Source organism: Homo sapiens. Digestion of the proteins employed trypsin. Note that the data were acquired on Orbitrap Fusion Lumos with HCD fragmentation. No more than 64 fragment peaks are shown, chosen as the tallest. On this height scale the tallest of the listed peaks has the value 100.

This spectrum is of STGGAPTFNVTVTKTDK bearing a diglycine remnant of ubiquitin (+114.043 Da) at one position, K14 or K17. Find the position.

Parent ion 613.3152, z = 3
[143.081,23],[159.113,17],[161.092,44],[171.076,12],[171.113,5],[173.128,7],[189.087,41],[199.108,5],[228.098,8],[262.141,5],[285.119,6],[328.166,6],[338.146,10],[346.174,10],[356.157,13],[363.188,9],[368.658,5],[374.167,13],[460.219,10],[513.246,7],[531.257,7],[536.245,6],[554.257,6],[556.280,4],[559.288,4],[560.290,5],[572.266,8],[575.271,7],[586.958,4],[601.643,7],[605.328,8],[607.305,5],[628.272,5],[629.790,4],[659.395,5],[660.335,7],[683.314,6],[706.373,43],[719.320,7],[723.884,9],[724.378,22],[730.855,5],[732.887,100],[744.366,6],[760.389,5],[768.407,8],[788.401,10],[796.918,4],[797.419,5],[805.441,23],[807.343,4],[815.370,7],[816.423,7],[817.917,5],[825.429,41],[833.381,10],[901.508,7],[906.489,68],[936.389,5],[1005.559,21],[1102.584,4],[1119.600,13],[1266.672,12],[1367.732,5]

Assigned site K14: STGGAPTFNVTVTK[GG]TDK. Evidence: y2 at 262.141 and y3 at 363.188. Fits K14. Does not fit K17.

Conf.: near certain
Annotated peaks: a2 161.092, b2-H2O 171.076, internal-PT-CO 171.113, b2 189.087, internal-PT 199.108, b3-H2O 228.098, y2 262.141, b4-H2O 285.119, a5 346.174, b5-H2O 356.157, y3 363.188, b5 374.167, internal-PTFN 460.219, b7-H2O 554.257, internal-PTFNV 559.288, b7 572.266, y4 605.328, internal-PTFNVT 660.335, y5 706.373, y12-H2O++ 723.884, y12-NH3++ 724.378, y12++ 732.887, y13++ 768.407, y14++ 796.918, y14++ 13C 797.419, y6 805.441, b9-H2O 815.370, y15-H2O++ 816.423, y15++ 825.429, b9 833.381, y7 906.489, y8 1005.559, y9-NH3 1102.584, y9 1119.600, y10 1266.672